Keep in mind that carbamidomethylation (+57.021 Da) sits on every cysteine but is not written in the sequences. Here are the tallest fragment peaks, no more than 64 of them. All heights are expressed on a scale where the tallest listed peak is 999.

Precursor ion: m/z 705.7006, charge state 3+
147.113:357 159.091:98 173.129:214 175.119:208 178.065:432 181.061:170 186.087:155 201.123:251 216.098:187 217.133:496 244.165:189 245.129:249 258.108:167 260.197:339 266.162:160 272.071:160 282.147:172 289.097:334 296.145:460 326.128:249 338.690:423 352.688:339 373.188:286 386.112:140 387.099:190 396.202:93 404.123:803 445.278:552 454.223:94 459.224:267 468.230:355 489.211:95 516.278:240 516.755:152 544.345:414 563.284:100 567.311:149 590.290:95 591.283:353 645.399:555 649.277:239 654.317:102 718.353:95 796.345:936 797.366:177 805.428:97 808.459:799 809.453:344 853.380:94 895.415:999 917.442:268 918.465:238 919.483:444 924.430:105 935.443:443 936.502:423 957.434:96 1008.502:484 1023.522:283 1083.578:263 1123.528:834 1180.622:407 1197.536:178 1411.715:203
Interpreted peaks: 147.113: y1, 260.197: y2, 445.278: y4, 544.345: y5, 645.399: y6, 808.459: y7, 936.502: y8, 1083.578: y9, 1180.622: y10, 1411.715: y13, 266.162: b2, 454.223: b4, 591.283: b5, 296.145: b5^2, 352.688: b6^2, 396.202: b7^2, 935.443: b9, 468.230: b9^2, 516.755: b10^2, 590.290: b11^2, 654.317: b12^2, 919.483: y8-NH3, 917.442: b9-H2O, 459.224: b9-H2O^2, 563.284: a5, 173.129: internal IS-CO, 186.087: internal GQ, 201.123: internal IS, 217.133: internal PF-CO, 245.129: internal PF, 326.128: internal GMH, 373.188: internal PFQ
Suggested sequence: HKGMHISGSPFQYTVGQLK
Posterior probability: 0.99
Chemical formula: C95H147N27O26S
Monoisotopic mass: 2114.0731 Da
Share of listed intensity explained: 52%
Backbone bonds with an ion: 14 of 18
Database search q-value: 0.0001
Source protein: Filamin-A (DPMN_032751, A0A9D4RKE0)
Protein positions: 425-443
Species: Dreissena polymorpha
Observed mass: 2114.080 Da
Order not fixed by the main ion series: H1-K2, G3-M4, G8-S9, G16-Q17

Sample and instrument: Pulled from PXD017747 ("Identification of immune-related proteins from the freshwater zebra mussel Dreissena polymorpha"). Organism of origin: Dreissena polymorpha. The protein sample was treated with trypsin for digestion. Instrument = Q Exactive HF.